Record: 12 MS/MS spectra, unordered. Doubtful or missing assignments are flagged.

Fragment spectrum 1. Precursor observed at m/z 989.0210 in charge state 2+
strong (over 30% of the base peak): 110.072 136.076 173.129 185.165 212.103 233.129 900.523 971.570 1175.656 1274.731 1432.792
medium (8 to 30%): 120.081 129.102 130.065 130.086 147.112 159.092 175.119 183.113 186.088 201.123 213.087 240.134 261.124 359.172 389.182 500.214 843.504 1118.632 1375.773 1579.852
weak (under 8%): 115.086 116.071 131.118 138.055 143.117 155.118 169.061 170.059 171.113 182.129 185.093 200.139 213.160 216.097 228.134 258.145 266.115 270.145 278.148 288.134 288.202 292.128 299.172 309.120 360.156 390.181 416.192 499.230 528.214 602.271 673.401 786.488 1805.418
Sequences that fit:
  ANPNFGTVGFAGGINSAILR with an M+1 precursor | 60%
  ANPN(+0.98)FGTVGFAGGINSAILR | 35%
Fragment ions for the leading candidate: 175.12 -> y1 | 288.20 -> y2 | 673.40 -> y6 | 786.49 -> y7 | 843.50 -> y8 | 900.52 -> y9 | 971.57 -> y10 | 1118.63 -> y11 | 1175.66 -> y12 | 1274.73 -> y13 | 1375.77 -> y14 | 1432.79 -> y15 | 1579.85 -> y16 | 186.09 -> b2 | 169.06 -> b2-NH3 | 266.12 -> b3-NH3 | 143.12 -> int(GI-CO) | 171.11 -> int(GI) | 173.13 -> int(TV-CO) | 183.11 -> int(TV-H2O) | 200.14 -> int(IN-CO) | 201.12 -> int(TV) | 212.10 -> int(NP) | 228.13 -> int(IN) | 240.13 -> int(GTV-H2O) | 258.15 -> int(GTV) | 299.17 -> int(AGGI) | 359.17 -> int(PNF) | 416.19 -> int(PNFG) | 120.08 -> Imm-F

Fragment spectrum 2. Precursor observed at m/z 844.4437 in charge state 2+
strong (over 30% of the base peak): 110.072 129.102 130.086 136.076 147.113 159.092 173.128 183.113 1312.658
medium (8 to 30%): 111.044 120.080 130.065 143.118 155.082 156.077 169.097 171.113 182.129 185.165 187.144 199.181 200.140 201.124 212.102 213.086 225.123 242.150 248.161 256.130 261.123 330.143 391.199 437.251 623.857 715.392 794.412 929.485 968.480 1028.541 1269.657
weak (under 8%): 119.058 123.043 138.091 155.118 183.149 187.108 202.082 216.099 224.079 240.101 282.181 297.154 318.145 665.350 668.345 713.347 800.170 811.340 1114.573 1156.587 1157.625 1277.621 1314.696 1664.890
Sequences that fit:
  TPGYLQVVGFIDQTK with a sodium ion in place of a proton (+21.982 Da); the site is not settled | 90%
Fragment ions: 147.11 -> y1 | 248.16 -> y2 | 1028.54 -> y9 | 1156.59 -> y10 | 256.13 -> b3 | 1312.66 -> b12 | 129.10 -> y1-H2O | 130.09 -> y1-NH3 | 1157.63 -> b11-H2O | 171.11 -> a2 | 318.15 -> int(PGY) | 120.08 -> Imm-F | 136.08 -> Imm-Y

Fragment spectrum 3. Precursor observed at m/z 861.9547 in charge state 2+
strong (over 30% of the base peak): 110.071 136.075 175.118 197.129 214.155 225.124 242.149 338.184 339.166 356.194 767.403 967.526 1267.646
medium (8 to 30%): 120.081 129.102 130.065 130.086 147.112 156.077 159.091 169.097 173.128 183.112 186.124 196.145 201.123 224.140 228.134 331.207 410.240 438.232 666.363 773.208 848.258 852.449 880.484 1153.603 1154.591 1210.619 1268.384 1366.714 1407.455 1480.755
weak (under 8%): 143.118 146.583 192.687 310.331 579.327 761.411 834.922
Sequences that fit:
  QLNVGGWSLTSTFGVR with an M+1 precursor | 99%
Mods: none; Calculated monoisotopic mass: 1720.8897 Da; From protein: WSC domain-containing protein (CERSUDRAFT_115979, M2RBA4); Position in protein: 578-593
Fragment ions: 175.12 -> y1 | 331.21 -> y3 | 579.33 -> y5 | 666.36 -> y6 | 767.40 -> y7 | 880.48 -> y8 | 967.53 -> y9 | 1153.60 -> y10 | 1210.62 -> y11 | 1267.65 -> y12 | 1366.71 -> y13 | 1480.76 -> y14 | 242.15 -> b2 | 356.19 -> b3 | 224.14 -> b2-H2O | 225.12 -> b2-NH3 | 338.18 -> b3-H2O | 339.17 -> b3-NH3 | 438.23 -> b4-NH3 | 214.16 -> a2 | 852.45 -> parent-H2O^2 | 173.13 -> int(SL-CO) | 183.11 -> int(SL-H2O) | 201.12 -> int(SL) | 228.13 -> int(LN) | 120.08 -> Imm-F | 159.09 -> Imm-W

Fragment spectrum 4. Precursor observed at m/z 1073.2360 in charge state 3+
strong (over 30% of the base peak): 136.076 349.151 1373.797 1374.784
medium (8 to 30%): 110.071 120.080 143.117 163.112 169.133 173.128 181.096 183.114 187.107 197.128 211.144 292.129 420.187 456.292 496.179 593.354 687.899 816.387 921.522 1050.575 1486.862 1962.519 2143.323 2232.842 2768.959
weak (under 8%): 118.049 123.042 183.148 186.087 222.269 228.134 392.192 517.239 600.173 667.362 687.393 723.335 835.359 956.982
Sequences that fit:
  YQGAPVAEPTTTQTPSVIPLIETNLHPLAR with an M+3 precursor | 45%
  YQGAPVAEPTTTQ(+0.98)TPSVIPLIETNLHPLAR with an M+2 precursor | 45%
Fragment ions for the leading candidate: 456.29 -> y4 | 593.35 -> y5 | 921.52 -> y8 | 1050.58 -> y9 | 1373.80 -> y12 | 687.39 -> y12^2 | 1486.86 -> y13 | 292.13 -> b2 | 349.15 -> b3 | 420.19 -> b4 | 517.24 -> b5 | 816.39 -> b8 | 392.19 -> a4 | 169.13 -> int(PV-CO) | 183.15 -> int(IP-CO) | 186.09 -> int(QG) | 187.11 -> int(SV) | 197.13 -> int(PV) | 211.14 -> int(IP) | 228.13 -> int(NL) | 110.07 -> Imm-H | 136.08 -> Imm-Y | 687.90 -> y12^2 iso1

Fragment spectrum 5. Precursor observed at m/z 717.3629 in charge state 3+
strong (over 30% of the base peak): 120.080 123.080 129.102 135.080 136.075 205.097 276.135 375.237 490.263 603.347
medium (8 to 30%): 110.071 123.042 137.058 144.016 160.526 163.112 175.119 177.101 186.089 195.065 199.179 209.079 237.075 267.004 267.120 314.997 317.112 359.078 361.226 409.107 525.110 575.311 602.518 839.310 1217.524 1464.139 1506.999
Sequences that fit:
  GFAIWEAGGDSNDILLDSIR with an M+1 precursor | 85%
Mods: none; Calculated monoisotopic mass: 2148.0487 Da; From protein: Glycoside hydrolase family 18 protein (CERSUDRAFT_150438, M2PSW3); Position in protein: 395-414
Fragment ions: 175.12 -> y1 | 375.24 -> y3 | 490.26 -> y4 | 603.35 -> y5 | 205.10 -> b2 | 276.14 -> b3 | 177.10 -> a2 | 186.09 -> int(AGG) | 317.11 -> int(DSN) | 120.08 -> Imm-F

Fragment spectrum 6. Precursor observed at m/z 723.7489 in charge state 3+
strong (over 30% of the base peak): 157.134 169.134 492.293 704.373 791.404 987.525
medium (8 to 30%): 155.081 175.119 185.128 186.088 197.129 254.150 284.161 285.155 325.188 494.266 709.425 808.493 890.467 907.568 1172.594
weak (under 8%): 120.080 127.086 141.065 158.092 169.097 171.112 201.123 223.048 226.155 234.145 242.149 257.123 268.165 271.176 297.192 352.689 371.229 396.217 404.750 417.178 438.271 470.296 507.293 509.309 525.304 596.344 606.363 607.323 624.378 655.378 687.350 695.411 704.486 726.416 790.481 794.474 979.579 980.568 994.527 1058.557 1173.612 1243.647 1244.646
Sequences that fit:
  AVPSLGVLAERSIDLRSVER with an M+2 precursor | 70%
Fragment ions: 175.12 -> y1 | 171.11 -> b2 | 268.17 -> b3 | 525.30 -> b6 | 624.38 -> b7 | 808.49 -> b9 | 158.09 -> y1-NH3 | 507.29 -> b6-H2O | 606.36 -> b7-H2O | 790.48 -> b9-H2O

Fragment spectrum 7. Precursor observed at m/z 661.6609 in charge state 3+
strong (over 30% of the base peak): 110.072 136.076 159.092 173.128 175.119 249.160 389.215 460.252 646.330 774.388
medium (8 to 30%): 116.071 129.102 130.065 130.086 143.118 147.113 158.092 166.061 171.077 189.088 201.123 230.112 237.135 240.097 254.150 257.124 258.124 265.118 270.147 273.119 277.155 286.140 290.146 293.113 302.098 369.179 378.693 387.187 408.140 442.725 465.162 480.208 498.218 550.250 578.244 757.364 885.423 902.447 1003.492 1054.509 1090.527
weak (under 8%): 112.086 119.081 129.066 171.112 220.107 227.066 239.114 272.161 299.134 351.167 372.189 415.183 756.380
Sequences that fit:
  IYEDGLTVSTQQWAVDR with an M+2 precursor | 99%
Mods: none; Calculated monoisotopic mass: 1979.9589 Da; From protein: AA9 family lytic polysaccharide monooxygenase (CERSUDRAFT_46564, M2RL70); Position in protein: 133-149
Fragment ions: 175.12 -> y1 | 290.15 -> y2 | 389.22 -> y3 | 460.25 -> y4 | 646.33 -> y5 | 774.39 -> y6 | 902.45 -> y7 | 1003.49 -> y8 | 1090.53 -> y9 | 277.16 -> b2 | 578.24 -> b5 | 158.09 -> y1-NH3 | 273.12 -> y2-NH3 | 372.19 -> y3-NH3 | 756.38 -> y6-H2O | 757.36 -> y6-NH3 | 378.69 -> y6-H2O^2 | 885.42 -> y7-NH3 | 442.73 -> y7-H2O^2 | 249.16 -> a2 | 550.25 -> a5 | 143.12 -> int(GL-CO) | 171.08 -> int(ST-H2O) | 171.11 -> int(GL) | 173.13 -> int(TV-CO) | 189.09 -> int(ST) | 201.12 -> int(TV) | 230.11 -> int(TQ) | 254.15 -> int(GLT-H2O) | 257.12 -> int(QQ) | 258.12 -> int(WA) | 265.12 -> int(YE-CO) | 272.16 -> int(GLT) | 286.14 -> int(DGL) | 293.11 -> int(YE) | 302.10 -> int(EDG) | 387.19 -> int(DGLT) | 408.14 -> int(YED) | 415.18 -> int(EDGL) | 465.16 -> int(YEDG) | 112.09 -> Imm-R-NH3 | 136.08 -> Imm-Y | 159.09 -> Imm-W

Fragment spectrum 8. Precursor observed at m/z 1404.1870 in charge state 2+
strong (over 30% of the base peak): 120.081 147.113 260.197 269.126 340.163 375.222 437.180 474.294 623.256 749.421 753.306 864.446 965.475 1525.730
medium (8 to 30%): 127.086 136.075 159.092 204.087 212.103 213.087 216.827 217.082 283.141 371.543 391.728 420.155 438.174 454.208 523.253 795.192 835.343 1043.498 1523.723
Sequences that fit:
  GPNANWETISLVSADGDITDFQVDLK with an M+2 precursor | 90%
Mods: none; Calculated monoisotopic mass: 2804.3505 Da; From protein: Glycoside hydrolase family 12 protein (CERSUDRAFT_111819, M2R4N1); Position in protein: 177-202
Fragment ions: 147.11 -> y1 | 260.20 -> y2 | 375.22 -> y3 | 474.29 -> y4 | 749.42 -> y6 | 864.45 -> y7 | 1523.72 -> y14 | 269.13 -> b3 | 340.16 -> b4 | 454.21 -> b5 | 437.18 -> b5-NH3 | 623.26 -> b6-NH3 | 127.09 -> a2 | 212.10 -> int(PN) | 217.08 -> int(TD) | 283.14 -> int(PNA) | 120.08 -> Imm-F | 159.09 -> Imm-W

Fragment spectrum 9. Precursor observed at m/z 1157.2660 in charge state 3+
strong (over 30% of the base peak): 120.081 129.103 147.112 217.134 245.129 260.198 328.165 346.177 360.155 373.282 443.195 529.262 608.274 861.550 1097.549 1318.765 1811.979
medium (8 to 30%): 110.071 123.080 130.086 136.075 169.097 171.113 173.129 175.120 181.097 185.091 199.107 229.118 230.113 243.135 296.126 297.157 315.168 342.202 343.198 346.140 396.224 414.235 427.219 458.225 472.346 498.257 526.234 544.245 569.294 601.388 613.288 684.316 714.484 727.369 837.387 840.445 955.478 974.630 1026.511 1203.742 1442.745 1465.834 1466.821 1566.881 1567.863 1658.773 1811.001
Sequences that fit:
  ADKVDPTLDAAPFDTTPFTFDTQIFLEVLLK with an M+1 precursor | 99%
Mods: none; Calculated monoisotopic mass: 3467.7752 Da; From protein: Peroxidase (MnP1, M2QDL3); Position in protein: 202-232
Fragment ions: 147.11 -> y1 | 260.20 -> y2 | 373.28 -> y3 | 472.35 -> y4 | 601.39 -> y5 | 714.48 -> y6 | 861.55 -> y7 | 974.63 -> y8 | 1203.74 -> y10 | 1318.77 -> y11 | 1465.83 -> y12 | 1566.88 -> y13 | 1811.00 -> y15 | 315.17 -> b3 | 414.24 -> b4 | 529.26 -> b5 | 727.37 -> b7 | 840.45 -> b8 | 955.48 -> b9 | 1026.51 -> b10 | 1097.55 -> b11 | 1658.77 -> b16 | 129.10 -> y1-H2O | 130.09 -> y1-NH3 | 297.16 -> b3-H2O | 396.22 -> b4-H2O | 199.11 -> b4-NH3^2 | 169.10 -> int(AP) | 217.13 -> int(PF-CO) | 229.12 -> int(LD) | 230.11 -> int(TQ) | 243.14 -> int(LE) | 245.13 -> int(PF) | 328.17 -> int(TPF-H2O) | 342.20 -> int(LEV) | 343.20 -> int(DKV) | 346.18 -> int(TPF) | 360.16 -> int(PFD) | 427.22 -> int(DPTL) | 458.23 -> int(DKVD) | 498.26 -> int(PTLDA) | 569.29 -> int(PTLDAA) | 608.27 -> int(PFTFD) | 120.08 -> Imm-F

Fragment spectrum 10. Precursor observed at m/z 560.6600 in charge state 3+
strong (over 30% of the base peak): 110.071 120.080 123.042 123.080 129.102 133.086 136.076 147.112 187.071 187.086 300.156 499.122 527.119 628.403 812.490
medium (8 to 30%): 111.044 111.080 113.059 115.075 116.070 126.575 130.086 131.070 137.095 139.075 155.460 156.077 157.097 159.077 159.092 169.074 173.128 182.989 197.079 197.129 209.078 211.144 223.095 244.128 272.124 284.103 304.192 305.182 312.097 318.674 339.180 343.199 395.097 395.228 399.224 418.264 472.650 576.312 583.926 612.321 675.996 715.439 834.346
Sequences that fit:
  DAIVVN(+0.98)GVVPSPLITGK | 85%
Mods: deamidation on N6; Calculated monoisotopic mass: 1678.9505 Da; Mass error: +4.5 ppm
Fragment ions: 147.11 -> y1 | 305.18 -> y3 | 418.26 -> y4 | 628.40 -> y6 | 715.44 -> y7 | 812.49 -> y8 | 187.07 -> b2 | 300.16 -> b3 | 399.22 -> b4 | 129.10 -> y1-H2O | 130.09 -> y1-NH3 | 159.08 -> a2 | 272.12 -> int(VN(+0.98)G) | 395.23 -> int(PSPL)

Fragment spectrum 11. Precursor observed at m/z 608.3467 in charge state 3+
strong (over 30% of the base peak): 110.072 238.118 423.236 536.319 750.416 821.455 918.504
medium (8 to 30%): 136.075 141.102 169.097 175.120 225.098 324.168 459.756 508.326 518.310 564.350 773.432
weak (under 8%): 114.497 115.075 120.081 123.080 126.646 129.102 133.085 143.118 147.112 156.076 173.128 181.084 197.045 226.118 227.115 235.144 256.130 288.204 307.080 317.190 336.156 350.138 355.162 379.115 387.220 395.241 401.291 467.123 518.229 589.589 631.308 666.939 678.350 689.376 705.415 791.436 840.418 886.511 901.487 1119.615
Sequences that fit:
  HSVVIPASLPAGEYLLR with an M+1 precursor | 99%
Mods: none; Calculated monoisotopic mass: 1821.0149 Da
Fragment ions: 175.12 -> y1 | 288.20 -> y2 | 401.29 -> y3 | 564.35 -> y4 | 750.42 -> y6 | 821.46 -> y7 | 918.50 -> y8 | 459.76 -> y8^2 | 225.10 -> b2 | 324.17 -> b3 | 423.24 -> b4 | 536.32 -> b5 | 317.19 -> b6^2 | 791.44 -> b8 | 901.49 -> y8-NH3 | 518.31 -> b5-H2O | 773.43 -> b8-H2O | 387.22 -> b8-H2O^2 | 886.51 -> b9-H2O | 395.24 -> a4 | 508.33 -> a5 | 141.10 -> int(PA-CO) | 169.10 -> int(PA) | 226.12 -> int(PAG) | 238.12 -> int(PAS-H2O) | 256.13 -> int(PAS) | 350.14 -> int(GEY) | 355.16 -> int(PAGE) | 518.23 -> int(PAGEY) | 631.31 -> int(PAGEYL) | 110.07 -> Imm-H | 136.08 -> Imm-Y

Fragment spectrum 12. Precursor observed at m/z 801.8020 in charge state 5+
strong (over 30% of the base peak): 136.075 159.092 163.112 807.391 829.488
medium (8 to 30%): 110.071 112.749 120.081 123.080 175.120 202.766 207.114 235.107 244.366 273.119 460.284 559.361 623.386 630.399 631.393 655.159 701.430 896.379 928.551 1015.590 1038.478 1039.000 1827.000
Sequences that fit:
  YASEDKIIFGVM(+15.99)NEPHDIPDIDTWGQSVQAAVTAIR with an M+2 precursor | 85%
Mods: oxidation on M12; Calculated monoisotopic mass: 4001.9469 Da; From protein: cellulase (CERSUDRAFT_117046, M2QCU0); Position in protein: 235-270
Fragment ions: 175.12 -> y1 | 460.28 -> y4 | 559.36 -> y5 | 630.40 -> y6 | 701.43 -> y7 | 829.49 -> y8 | 928.55 -> y9 | 1015.59 -> y10 | 235.11 -> b2 | 807.39 -> b7 | 1038.48 -> b18^2 | 207.11 -> a2 | 273.12 -> int(GQS) | 110.07 -> Imm-H | 120.08 -> Imm-F | 136.08 -> Imm-Y | 159.09 -> Imm-W

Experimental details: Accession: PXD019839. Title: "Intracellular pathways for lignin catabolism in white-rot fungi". The study's record names Trametes versicolor and Gelatoporia subvermispora. Proteins digested with trypsin and analyzed by LC-MS/MS on a Q Exactive instrument. The proteins had been digested by trypsin. Tandem mass spectra were obtained on Q Exactive.